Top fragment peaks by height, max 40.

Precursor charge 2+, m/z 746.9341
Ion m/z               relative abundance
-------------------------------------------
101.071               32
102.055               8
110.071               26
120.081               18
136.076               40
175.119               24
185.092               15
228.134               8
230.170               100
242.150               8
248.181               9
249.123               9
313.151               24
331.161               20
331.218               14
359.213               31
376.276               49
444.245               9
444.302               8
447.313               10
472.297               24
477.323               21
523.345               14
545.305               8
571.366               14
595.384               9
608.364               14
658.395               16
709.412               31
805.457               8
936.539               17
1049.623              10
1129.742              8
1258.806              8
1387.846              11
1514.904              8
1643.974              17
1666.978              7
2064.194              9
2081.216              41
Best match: TTQIINITMTK[+229.1629] [0.99]
Formula: C62[13C]4H118N15[15N]O20S; Calculated mass: 1491.8534 Da; Matched intensity: 45%; Backbone bonds with an ion: 7 of 10; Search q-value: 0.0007; From protein: Nuclear mitotic apparatus protein 1 (NUMA1, Q14980); Order not fixed by the main ion series: T1-Q3, N6-I7
Fragment annotation: 101.071 = imm. Q; 185.092 = b(2)-H2O; 230.170 = intact tag; 313.151 = b(3)-H2O; 331.161 = b(3); 376.276 = y(1); 444.245 = b(4); 477.323 = y(2); 608.364 = y(3); 709.412 = y(4); 936.539 = y(6); 1049.623 = y(7)

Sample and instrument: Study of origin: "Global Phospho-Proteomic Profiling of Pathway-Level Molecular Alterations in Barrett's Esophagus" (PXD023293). The sample was prepared from Homo sapiens. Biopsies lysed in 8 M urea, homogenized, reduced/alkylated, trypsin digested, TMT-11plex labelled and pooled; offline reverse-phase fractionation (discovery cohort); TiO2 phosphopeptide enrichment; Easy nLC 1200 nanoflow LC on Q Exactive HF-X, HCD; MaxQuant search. Sample conditions: material: esophageal biopsy; multiplexed: Barrett's esophagus, paired adjacent normal and non-Barrett's control biopsies. Digestion of the proteins employed trypsin. Source instrument: Q Exactive HF-X. Where isotope peaks gave a fragment's charge, it was converted to its singly charged m/z.